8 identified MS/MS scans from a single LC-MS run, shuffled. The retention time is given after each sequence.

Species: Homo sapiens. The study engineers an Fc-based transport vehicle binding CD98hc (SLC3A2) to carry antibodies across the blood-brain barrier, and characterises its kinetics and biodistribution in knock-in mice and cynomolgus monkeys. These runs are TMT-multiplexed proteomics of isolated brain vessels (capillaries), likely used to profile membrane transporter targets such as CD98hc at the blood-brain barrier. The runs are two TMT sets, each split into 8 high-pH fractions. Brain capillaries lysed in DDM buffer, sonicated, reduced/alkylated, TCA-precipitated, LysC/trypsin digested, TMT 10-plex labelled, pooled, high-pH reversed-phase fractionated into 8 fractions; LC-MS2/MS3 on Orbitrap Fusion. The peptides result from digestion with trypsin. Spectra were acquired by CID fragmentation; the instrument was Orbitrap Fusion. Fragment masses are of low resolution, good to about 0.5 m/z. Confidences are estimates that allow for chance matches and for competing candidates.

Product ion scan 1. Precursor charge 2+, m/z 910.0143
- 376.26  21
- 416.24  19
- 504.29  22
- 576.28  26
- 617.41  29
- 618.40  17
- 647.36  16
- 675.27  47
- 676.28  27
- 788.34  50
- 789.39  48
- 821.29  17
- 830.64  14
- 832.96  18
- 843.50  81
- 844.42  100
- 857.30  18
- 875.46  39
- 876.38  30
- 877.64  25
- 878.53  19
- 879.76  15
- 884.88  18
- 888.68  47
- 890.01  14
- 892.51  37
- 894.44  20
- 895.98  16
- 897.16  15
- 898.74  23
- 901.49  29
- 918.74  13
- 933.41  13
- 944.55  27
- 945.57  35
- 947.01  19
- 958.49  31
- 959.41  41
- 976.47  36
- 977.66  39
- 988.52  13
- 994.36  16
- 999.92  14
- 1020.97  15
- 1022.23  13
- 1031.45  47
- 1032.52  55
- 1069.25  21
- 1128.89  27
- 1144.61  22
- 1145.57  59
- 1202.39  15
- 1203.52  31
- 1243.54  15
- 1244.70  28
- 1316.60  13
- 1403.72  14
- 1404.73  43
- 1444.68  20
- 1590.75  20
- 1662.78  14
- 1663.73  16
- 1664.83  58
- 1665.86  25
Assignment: [+229.1629]-WC[+57.0215]VLSTPEIQK[+229.1629], 0.99
Annotated peaks: 376.26 [y1+]; 416.24 [b1+]; 504.29 [y2+]; 576.28 [b2+]; 617.41 [y3+]; 647.36 [a3+]; 675.27 [b3+]; 676.28 [b3+ M+1]; 788.34 [b4+]; 843.50 [y5+]; 875.46 [b5+]; 944.55 [y6+]; 958.49 [b6-H2O+]; 976.47 [b6+]; 1031.45 [y7+]; 1144.61 [y8+]; 1403.72 [y10+]
Recorded at 123.8 min

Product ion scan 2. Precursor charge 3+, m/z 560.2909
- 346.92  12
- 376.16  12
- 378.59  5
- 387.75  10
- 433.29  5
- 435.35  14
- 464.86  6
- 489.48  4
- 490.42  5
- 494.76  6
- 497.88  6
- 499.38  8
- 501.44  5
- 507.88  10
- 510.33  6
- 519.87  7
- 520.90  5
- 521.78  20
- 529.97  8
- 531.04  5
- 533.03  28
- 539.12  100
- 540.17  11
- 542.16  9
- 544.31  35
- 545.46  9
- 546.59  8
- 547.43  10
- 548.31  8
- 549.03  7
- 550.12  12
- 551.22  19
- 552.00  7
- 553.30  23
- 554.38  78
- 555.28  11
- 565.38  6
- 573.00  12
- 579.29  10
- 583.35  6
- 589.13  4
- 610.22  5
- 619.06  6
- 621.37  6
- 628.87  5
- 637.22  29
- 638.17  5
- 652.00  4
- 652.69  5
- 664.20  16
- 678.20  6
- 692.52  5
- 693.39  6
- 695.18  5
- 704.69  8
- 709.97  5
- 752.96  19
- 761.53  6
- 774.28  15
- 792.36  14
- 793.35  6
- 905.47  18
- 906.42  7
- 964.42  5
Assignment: [+229.1629]-WYVNLHSLM[+15.9949]DR, 0.99
Annotated peaks: 387.75 [y6++]; 435.35 [y7-H2O++]; 521.78 [b6++]; 550.12 [y4+]; 551.22 [a2+ or y9++]; 554.38 [precursor-H2O+++]; 565.38 [b7++]; 579.29 [b2+]; 637.22 [y5+]; 638.17 [y5+ M+1]; 752.96 [b10++]; 774.28 [y6+]; 792.36 [b4+]; 793.35 [b4+ M+1]; 905.47 [b5+]; 906.42 [b5+ M+1]
Recorded at 99.6 min

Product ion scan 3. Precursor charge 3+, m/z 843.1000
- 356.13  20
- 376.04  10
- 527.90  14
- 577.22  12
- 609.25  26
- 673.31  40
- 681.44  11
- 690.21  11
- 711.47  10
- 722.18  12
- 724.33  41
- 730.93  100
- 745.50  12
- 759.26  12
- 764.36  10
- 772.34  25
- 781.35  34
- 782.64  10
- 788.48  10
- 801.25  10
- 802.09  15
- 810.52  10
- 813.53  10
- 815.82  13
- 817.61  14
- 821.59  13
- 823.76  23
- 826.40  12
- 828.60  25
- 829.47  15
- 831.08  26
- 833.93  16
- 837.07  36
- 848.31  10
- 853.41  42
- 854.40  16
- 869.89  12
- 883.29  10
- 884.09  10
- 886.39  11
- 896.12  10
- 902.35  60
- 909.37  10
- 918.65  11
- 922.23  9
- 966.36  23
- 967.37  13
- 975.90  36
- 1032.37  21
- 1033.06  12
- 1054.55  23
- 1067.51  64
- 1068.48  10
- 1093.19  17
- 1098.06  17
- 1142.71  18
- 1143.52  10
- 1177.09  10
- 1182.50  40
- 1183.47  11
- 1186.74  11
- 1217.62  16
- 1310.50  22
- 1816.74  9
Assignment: [+229.1629]-LRPDANSAYQDTLEFLMASR, 0.99
Annotated peaks: 356.13 [b4++]; 527.90 [b8++]; 577.22 [y5+]; 609.25 [b9++]; 673.31 [b10++]; 711.47 [b4+]; 724.33 [y6+]; 730.93 [b11++]; 781.35 [b12++]; 837.07 [precursor-H2O+++]; 853.41 [y7+]; 854.40 [y7+ M+1]; 902.35 [b14++]; 909.37 [y16++]; 966.36 [y17++ or y8+]; 975.90 [b15++]; 1032.37 [b16++]; 1054.55 [b8+]; 1067.51 [y9+]; 1068.48 [y9+ M+1]; 1093.19 [y19++]; 1098.06 [b17++]; 1177.09 [b19++]; 1182.50 [y10+]; 1183.47 [y10+ M+1]; 1217.62 [b9+]; 1310.50 [y11+]; 1816.74 [y16+]
Recorded at 157.8 min

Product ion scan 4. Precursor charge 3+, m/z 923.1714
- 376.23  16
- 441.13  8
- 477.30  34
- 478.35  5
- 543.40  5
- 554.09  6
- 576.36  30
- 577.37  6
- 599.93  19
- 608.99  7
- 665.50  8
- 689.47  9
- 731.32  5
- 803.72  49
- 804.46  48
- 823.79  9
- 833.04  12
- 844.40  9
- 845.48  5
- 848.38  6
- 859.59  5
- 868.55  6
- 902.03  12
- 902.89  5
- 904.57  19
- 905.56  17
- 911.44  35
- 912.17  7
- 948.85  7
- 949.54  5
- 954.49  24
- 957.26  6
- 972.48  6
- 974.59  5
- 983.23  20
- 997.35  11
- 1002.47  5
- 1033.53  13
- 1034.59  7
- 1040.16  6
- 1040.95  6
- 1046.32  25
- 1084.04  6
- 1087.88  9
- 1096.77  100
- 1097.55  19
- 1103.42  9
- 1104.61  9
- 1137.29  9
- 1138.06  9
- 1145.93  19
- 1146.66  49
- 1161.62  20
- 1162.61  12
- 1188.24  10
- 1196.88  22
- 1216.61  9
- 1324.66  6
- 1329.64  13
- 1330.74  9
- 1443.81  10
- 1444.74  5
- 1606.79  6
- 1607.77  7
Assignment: [+229.1629]-NQMQIASTLLNYGAETNIVTK[+229.1629], 0.99
Annotated peaks: 376.23 [y1+]; 477.30 [y2+]; 478.35 [y2+ M+1]; 576.36 [y3+]; 577.37 [y3+ M+1]; 665.50 [b10++]; 689.47 [y4+]; 731.32 [b4+]; 803.72 [b12++ or y5+]; 833.04 [y13++]; 844.40 [b5+]; 845.48 [b5+ M+1]; 904.57 [y6+]; 983.23 [b16++]; 1002.47 [b7+]; 1033.53 [y7+]; 1034.59 [y7+ M+1]; 1040.16 [b17++]; 1096.77 [b18++]; 1103.42 [b8+]; 1104.61 [y8+]; 1137.29 [b19-H2O++]; 1145.93 [b19++]; 1161.62 [y9+]; 1162.61 [y9+ M+1]; 1196.88 [b20++]; 1216.61 [b9+]; 1324.66 [y10+]; 1329.64 [b10+]; 1330.74 [b10+ M+1]; 1443.81 [b11+]; 1444.74 [b11+ M+1]; 1606.79 [b12+]; 1607.77 [b12+ M+1]
Recorded at 167.6 min

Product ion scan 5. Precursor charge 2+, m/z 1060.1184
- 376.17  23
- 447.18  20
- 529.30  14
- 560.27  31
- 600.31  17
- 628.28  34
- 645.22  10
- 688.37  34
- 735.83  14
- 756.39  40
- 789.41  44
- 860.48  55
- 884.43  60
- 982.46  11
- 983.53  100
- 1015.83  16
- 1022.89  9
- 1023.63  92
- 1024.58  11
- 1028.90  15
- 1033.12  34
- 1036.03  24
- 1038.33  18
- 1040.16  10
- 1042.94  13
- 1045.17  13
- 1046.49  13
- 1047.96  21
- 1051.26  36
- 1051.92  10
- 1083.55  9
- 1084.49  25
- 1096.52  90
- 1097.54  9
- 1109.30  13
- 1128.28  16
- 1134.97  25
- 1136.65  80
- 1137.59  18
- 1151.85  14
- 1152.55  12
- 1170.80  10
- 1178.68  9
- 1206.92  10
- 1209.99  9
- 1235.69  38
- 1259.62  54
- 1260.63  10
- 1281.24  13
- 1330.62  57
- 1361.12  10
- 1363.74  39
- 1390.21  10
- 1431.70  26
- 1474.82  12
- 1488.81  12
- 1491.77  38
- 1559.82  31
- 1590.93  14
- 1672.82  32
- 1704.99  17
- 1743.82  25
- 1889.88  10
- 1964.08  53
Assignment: [+229.1629]-GQNVQQVIYATGALAK[+229.1629], 0.99
Annotated peaks: 376.17 [y1+]; 447.18 [y2+]; 529.30 [b3+]; 560.27 [y3+]; 600.31 [a4+]; 628.28 [b4+]; 688.37 [y5+]; 756.39 [b5+]; 789.41 [y6+]; 860.48 [y7+]; 884.43 [b6+]; 983.53 [b7+]; 1023.63 [y8+]; 1024.58 [y8+ M+1]; 1051.26 [precursor-H2O++]; 1096.52 [b8+]; 1097.54 [b8+ M+1]; 1136.65 [y9+]; 1137.59 [y9+ M+1]; 1235.69 [y10+]; 1259.62 [b9+]; 1260.63 [b9+ M+1]; 1330.62 [b10+]; 1363.74 [y11+]; 1431.70 [b11+]; 1474.82 [y12-NH3+]; 1488.81 [b12+]; 1491.77 [y12+]; 1559.82 [b13+]; 1590.93 [y13+]; 1672.82 [b14+]; 1704.99 [y14+]; 1743.82 [b15+]
Recorded at 119.7 min

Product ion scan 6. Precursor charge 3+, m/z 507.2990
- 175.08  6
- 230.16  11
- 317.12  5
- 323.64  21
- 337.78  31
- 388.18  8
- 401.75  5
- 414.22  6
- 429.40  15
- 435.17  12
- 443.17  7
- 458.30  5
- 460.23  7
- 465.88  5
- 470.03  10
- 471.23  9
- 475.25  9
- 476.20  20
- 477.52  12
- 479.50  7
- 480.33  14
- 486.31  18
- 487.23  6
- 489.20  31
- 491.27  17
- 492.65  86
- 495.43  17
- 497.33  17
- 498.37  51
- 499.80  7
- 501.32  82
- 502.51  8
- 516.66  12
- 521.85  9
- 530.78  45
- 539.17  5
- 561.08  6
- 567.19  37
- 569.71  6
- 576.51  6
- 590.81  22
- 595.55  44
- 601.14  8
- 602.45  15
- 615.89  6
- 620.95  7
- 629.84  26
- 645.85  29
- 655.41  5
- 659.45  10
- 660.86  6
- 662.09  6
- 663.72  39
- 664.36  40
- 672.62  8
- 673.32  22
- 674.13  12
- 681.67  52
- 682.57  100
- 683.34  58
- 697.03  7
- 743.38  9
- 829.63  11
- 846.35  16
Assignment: [+229.1629]-SK[+229.1629]PSTTPTSR, 0.99
Annotated peaks: 175.08 [y1+]; 317.12 [b1+]; 337.78 [b2++]; 443.17 [y4-NH3+]; 460.23 [y4+]; 480.33 [b5++]; 501.32 [precursor-H2O+++]; 521.85 [b6-H2O++]; 530.78 [b6++]; 602.45 [y9++]; 629.84 [b8++]; 664.36 [b9-H2O++]; 673.32 [b9++]; 743.38 [a3+]; 846.35 [y8+]
Recorded at 15.9 min

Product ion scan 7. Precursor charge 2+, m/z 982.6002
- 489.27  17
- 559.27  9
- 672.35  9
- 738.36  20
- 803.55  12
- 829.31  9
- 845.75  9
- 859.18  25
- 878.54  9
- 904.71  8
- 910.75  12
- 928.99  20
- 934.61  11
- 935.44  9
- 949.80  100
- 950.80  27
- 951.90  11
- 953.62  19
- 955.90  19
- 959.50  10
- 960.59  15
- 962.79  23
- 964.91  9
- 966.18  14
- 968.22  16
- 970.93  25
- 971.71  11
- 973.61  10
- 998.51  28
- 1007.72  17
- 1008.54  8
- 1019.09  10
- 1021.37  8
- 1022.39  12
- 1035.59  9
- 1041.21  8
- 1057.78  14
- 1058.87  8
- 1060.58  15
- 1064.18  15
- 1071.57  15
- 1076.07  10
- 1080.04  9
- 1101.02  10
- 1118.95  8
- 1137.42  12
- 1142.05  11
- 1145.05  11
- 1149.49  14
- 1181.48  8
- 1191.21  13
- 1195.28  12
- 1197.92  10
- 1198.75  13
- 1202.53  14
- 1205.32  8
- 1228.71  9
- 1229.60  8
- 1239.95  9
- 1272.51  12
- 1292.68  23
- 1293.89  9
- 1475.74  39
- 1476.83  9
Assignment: [+229.1629]-EVTLPLPRPQDLK[+229.1629], 0.98
Annotated peaks: 489.27 [y2+]; 559.27 [b3+]; 672.35 [b4+]; 803.55 [y12++]; 829.31 [y5+]; 973.61 [precursor-H2O++]; 1292.68 [y9+]; 1475.74 [b11+]; 1476.83 [b11+ M+1]
Recorded at 118.4 min

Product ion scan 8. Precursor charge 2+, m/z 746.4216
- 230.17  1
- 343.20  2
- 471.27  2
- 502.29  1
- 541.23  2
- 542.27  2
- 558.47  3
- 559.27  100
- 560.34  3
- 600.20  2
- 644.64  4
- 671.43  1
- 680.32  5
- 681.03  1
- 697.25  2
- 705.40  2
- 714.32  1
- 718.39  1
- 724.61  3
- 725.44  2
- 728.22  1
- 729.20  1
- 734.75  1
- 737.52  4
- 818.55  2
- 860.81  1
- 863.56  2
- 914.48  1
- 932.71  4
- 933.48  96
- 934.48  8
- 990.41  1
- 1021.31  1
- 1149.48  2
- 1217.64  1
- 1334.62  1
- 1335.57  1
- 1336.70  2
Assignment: [+229.1629]-LQSFLDPSVTR, 0.99
Annotated peaks: 343.20 [b1+]; 471.27 [b2+]; 558.47 [b3+]; 559.27 [y5+]; 560.34 [y5+ M+1]; 705.40 [b4+]; 737.52 [precursor-H2O++]; 818.55 [b5+]; 933.48 [b6+]; 934.48 [y8+]; 1149.48 [y10+]
Recorded at 119.3 min